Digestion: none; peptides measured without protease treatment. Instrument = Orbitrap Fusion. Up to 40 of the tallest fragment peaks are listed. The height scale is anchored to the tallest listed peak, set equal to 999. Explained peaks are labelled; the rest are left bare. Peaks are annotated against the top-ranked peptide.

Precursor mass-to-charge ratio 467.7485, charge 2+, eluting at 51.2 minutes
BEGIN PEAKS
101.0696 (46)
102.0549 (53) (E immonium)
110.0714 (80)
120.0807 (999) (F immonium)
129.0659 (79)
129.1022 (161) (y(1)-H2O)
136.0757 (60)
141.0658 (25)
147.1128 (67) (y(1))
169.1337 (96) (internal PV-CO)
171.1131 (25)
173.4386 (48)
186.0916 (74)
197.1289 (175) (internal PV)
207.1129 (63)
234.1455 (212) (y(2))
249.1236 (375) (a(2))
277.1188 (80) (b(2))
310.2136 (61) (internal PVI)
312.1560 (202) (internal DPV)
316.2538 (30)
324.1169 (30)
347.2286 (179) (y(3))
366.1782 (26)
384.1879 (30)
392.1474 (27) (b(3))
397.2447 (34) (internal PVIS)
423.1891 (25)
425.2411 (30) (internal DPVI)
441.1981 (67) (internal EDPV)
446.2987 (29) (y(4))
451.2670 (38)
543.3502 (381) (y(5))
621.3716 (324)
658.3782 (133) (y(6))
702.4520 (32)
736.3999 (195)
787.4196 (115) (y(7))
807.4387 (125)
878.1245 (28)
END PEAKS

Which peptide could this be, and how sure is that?
FEDPVISK (99%)